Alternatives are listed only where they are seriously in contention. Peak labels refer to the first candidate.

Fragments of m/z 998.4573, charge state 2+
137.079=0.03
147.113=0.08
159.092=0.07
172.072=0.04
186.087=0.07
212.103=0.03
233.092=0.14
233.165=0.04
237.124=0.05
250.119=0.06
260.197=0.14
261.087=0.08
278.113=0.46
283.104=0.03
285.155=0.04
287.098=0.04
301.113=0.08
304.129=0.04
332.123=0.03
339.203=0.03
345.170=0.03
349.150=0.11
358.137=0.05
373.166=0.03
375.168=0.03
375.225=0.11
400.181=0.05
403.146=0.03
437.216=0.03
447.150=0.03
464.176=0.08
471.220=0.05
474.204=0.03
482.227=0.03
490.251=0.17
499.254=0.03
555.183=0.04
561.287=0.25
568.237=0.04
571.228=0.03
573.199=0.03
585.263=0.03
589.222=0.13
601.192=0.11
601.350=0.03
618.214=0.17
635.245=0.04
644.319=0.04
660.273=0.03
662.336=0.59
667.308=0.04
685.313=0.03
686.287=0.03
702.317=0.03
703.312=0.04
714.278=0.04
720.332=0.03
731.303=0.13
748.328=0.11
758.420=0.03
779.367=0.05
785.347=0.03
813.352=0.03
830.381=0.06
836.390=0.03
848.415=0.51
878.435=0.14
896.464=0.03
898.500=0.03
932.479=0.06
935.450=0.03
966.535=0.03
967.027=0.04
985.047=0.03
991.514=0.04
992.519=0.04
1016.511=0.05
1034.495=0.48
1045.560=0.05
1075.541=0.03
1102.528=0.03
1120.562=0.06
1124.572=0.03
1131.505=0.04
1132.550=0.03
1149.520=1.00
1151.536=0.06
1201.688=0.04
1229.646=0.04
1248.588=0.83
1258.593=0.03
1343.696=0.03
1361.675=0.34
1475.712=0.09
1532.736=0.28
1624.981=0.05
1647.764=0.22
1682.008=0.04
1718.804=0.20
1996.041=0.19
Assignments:
  147.113 y1
  159.092 immonium W
  172.072 internal GN
  186.087 internal NA
  250.119 a2
  260.197 y2
  261.087 b2-NH3
  278.113 b2
  285.155 internal GNL
  287.098 internal DGN
  301.113 internal NAD
  332.123 b3-NH3
  345.170 internal WW-CO
  349.150 b3
  358.137 internal NADG
  373.166 internal WW
  375.225 y3
  400.181 internal DGNL
  403.146 internal TADD
  447.150 b4-NH3
  464.176 b4
  490.251 y4
  561.287 y5
  618.214 b6-NH3
  635.245 b6
  644.319 y6-H2O
  662.336 y6
  720.332 a7
  731.303 b7-NH3
  748.328 b7
  848.415 y7
  1034.495 y8
  1131.505 y9-H2O
  1149.520 y9
  1248.588 y10
  1361.675 y11
  1475.712 y12
  1532.736 y13
  1647.764 y14
  1718.804 y15
Best match: YNADGNLVDWWTADDLK (99%)
Chemical formula: C90H126N22O30
Explained intensity: 73%
From protein: Endothelin-converting enzyme/putative endopeptidase (SAMN05444388_108136, A0A1M5RHI3)
Taxon: Flavobacterium johnsoniae
Observed mass: 1994.900 Da
Stretches of unproven order: Y1-N2

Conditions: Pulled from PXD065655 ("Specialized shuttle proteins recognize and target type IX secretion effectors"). The sample was taken from Flavobacterium johnsoniae. Experimental condition: strain: CJ1827 (streptomycin-resistant derivative of ATCC 17061); material: cell lysate; medium: Casitone Yeast Extract (CYE); extract: anti-GFP co-immunoprecipitation after DSSO cross-linking. Cleaved with trypsin. Instrument for these spectra: Q Exactive Plus. Fragment peaks have been charge-reduced to 1+ wherever their charge could be determined.